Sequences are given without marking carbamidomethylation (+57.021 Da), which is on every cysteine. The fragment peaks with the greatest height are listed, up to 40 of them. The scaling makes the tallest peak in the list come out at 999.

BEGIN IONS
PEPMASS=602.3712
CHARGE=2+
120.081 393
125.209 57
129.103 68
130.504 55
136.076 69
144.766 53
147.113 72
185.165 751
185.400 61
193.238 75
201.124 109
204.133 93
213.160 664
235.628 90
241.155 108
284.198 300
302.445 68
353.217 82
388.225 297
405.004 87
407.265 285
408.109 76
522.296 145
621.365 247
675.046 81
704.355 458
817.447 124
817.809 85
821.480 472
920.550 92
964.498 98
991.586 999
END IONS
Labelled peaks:
147.113 y1 +K
407.265 y3 +FL
522.296 y4 +N[Deamidated]
621.365 y5 +V
821.480 y7 +SI
920.550 y8 +V
991.586 y9 +A
213.160 b2 +IV
284.198 b3 +A
129.103 y1-H2O
185.165 a2
201.124 SI internal
120.081 Imm-F
Likeliest peptide: IVAVSIVN[Deamidated]FLK 0.99
Mass error: +0.3 ppm; Explained intensity: 68%; Bonds covered: 7 of 10; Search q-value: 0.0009; Stretches of unproven order: I1-V2, S5-I6, F9-L10

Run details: Organisms in this study: Spodoptera frugiperda and Trichoplusia ni. The protein sample was treated with trypsin for digestion. Where isotope peaks gave a fragment's charge, it was converted to its singly charged m/z.